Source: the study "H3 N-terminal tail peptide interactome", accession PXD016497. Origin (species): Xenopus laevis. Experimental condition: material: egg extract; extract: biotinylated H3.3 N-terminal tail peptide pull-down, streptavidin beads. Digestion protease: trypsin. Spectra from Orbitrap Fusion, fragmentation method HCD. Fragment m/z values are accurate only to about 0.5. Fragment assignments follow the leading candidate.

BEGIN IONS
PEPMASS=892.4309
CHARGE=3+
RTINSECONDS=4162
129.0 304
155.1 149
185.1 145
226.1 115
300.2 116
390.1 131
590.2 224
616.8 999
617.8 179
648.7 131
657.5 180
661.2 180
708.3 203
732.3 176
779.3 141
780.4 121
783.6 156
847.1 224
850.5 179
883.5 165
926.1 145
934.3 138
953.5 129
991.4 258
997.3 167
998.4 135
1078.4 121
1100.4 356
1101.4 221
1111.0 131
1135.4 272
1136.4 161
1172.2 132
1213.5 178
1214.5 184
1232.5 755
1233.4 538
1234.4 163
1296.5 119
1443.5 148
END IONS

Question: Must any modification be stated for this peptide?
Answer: No, there is none to report.

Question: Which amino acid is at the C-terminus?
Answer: That is arginine (R).

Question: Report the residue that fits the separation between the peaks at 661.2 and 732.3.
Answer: The observed gap, 71.1, agrees with the residue mass of alanine (A), 71.0.

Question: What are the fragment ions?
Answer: 590.2 [y5], 661.2 [y6], 732.3 [y7], 934.3 [y9], 991.4 [y10], 1078.4 [y11], 1135.4 [y12], 1232.5 [y13], 616.8 [y13^2], 185.1 [b2], 708.3 [b7], 779.3 [b8], 850.5 [b9], 997.3 [b10], 1100.4 [b11], 1213.5 [b12], 1443.5 [b14], 1214.5 [y13-H2O], 648.7 [b13-H2O^2], 390.1 [y3 or b8^2], 998.4 [b10+i], 1101.4 [b11+i], 1136.4 [y12+i], 1233.4 [y13+i]

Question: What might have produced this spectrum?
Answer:
1) LASGEHIAAFCLTEPGSGSDAASIQSR: high, 99%

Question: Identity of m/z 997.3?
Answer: The ion b10 accounts for m/z 997.3: the first 10 residues (LASGEHIAAF), charge 1+.

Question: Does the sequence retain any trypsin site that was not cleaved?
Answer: Missed sites: 0.